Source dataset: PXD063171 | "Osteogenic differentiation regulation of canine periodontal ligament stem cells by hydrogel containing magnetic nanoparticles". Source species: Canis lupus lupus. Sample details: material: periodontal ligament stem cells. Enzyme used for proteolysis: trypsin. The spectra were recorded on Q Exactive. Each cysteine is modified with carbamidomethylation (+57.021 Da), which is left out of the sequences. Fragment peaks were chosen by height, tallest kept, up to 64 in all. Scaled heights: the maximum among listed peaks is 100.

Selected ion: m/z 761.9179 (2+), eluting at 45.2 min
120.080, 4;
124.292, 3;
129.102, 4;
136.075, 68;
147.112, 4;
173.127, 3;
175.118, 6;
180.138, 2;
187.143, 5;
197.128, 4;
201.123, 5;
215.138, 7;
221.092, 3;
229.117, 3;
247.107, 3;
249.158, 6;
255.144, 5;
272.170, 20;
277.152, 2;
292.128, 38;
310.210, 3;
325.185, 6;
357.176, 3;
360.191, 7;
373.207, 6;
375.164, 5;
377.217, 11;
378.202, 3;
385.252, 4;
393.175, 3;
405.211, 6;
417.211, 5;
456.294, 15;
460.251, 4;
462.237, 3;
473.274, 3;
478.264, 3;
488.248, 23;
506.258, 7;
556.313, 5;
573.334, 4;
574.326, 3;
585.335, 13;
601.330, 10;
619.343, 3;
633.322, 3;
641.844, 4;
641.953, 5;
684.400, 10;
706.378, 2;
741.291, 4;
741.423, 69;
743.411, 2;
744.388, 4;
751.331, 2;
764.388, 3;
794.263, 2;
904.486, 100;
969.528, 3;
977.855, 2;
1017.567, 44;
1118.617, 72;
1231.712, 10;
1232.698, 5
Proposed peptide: AGYLTLYGVEALPR
ID confidence: secure, 99%
Calculated mass: 1521.8191 Da | Precursor error: +1.4 ppm | Explained intensity: 84% | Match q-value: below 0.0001 | From protein: Prostacyclin synthase (PTGIS, A0A8I3PJM8) | Protein positions: 175-188 | Order not fixed by the main ion series: A1-Y3
Fragment matches: 904.486: y8+; 1118.617: y10+; 741.423: y7+; 136.075: Y immonium; 1017.567: y9+; 292.128: b3+; 488.248: b5-H2O+; 272.170: y2+; 456.294: y4+; 585.335: y5+; 377.217: a4+; 601.330: b6-H2O+; 1231.712: y11+; 684.400: y6+; 360.191: int YLT-H2O; 506.258: b5+; 215.138: int LT; 175.118: y1+; 405.211: b4+; 249.158: int YL-CO; 255.144: y2-NH3+; 201.123: int VE-CO; 187.143: int LT-CO; 385.252: y3+; 197.128: int LT-H2O; 764.388: b7-H2O+; 478.264: a5+; 619.343: b6+; 357.176: int GVEA; 221.092: int GY; 378.202: int YLT; 229.117: int VE; 277.152: int YL